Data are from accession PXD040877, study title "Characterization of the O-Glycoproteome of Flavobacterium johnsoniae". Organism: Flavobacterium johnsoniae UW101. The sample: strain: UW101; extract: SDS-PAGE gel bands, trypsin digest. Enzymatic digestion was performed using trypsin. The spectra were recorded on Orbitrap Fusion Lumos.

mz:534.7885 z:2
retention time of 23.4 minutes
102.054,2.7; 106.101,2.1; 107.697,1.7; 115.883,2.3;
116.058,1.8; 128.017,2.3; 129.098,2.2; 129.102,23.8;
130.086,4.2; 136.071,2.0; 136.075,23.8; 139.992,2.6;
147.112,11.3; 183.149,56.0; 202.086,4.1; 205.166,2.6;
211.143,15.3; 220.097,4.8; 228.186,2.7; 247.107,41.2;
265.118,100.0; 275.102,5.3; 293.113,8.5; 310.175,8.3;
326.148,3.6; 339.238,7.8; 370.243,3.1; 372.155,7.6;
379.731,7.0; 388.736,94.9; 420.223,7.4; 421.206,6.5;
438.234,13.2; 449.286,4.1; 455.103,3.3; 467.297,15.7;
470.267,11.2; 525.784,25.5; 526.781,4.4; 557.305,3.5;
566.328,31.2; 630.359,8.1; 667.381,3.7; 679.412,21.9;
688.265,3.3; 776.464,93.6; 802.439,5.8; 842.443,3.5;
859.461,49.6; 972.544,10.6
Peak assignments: 147.112 y1 +K | 310.175 y2 +Y | 438.234 y3 +Q | 566.328 y4 +K | 679.412 y5 +L | 776.464 y6 +P | 388.736 y6(2+) | 470.267 y7(2+) +Y | 293.113 b2 +EY | 129.102 y1-H2O | 130.086 y1-NH3 | 420.223 y3-H2O | 421.206 y3-NH3 | 275.102 b2-H2O | 372.155 b3-H2O | 102.054 a1 | 265.118 a2 | 525.784 prec-H2O(2+) | 183.149 int. PL-CO | 211.143 int. PL | 339.238 int. PLK | 370.243 int. LKQ | 467.297 int. PLKQ | 630.359 int. PLKQY | 136.075 imm(Y)
Suggested sequence: EYPLKQYK
Confidence in the match: 0.99
Lower-ranked matches: none
Modifications: none; Share of listed intensity explained: 78%; Bond coverage: 7 of 7; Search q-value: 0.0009; Order not shown by the fragments: none